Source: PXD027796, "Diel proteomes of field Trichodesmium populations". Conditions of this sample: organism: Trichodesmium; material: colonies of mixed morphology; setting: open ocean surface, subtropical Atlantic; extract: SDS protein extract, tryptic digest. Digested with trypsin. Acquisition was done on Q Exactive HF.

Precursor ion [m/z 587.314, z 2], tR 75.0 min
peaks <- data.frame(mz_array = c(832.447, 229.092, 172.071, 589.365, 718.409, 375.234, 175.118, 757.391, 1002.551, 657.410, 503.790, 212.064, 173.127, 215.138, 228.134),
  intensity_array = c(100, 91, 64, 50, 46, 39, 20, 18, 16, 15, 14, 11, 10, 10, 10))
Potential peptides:
1. NGGINETITVR (prob. 0.99)
Modified residues: none
Cleavages seen: 7 of 10
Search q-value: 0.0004
Observed mass: 1172.613 Da
Matched peaks: 832.45: y7 | 229.09: b3 | 172.07: b2 | 589.37: y5 | 718.41: y6 | 375.23: y3 | 175.12: y1 | 1002.55: y9 | 212.06: b3-NH3 | 215.14: int. TI | 228.13: int. IN